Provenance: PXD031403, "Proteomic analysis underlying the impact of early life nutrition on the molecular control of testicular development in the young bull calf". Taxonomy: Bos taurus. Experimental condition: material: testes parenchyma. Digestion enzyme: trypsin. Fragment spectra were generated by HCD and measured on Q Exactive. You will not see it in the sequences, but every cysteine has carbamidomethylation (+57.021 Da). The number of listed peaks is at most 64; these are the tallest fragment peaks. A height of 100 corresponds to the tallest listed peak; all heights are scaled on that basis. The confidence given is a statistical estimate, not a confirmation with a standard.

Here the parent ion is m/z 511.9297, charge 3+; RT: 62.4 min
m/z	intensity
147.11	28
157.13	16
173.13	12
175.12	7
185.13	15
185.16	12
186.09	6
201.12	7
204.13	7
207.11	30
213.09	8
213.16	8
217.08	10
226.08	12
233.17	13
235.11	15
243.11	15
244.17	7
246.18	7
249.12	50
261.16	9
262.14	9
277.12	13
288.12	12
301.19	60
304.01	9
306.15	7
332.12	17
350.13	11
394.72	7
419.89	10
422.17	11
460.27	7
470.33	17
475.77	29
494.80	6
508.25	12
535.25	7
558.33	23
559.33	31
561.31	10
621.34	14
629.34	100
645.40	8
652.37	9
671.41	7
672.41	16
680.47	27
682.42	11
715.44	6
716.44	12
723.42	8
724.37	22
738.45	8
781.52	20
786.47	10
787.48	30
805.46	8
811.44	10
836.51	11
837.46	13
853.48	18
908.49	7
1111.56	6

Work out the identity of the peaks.
| m/z | ion |
|---|---|
| 147.11 | y1 |
| 249.12 | a2 |
| 262.14 | y2 |
| 277.12 | b2 |
| 419.89 | y11 3+ |
| 422.17 | y3 |
| 535.25 | y4 |
| 629.34 | b5 |

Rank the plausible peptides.
1. FEPVRGLEAICDK, 0.99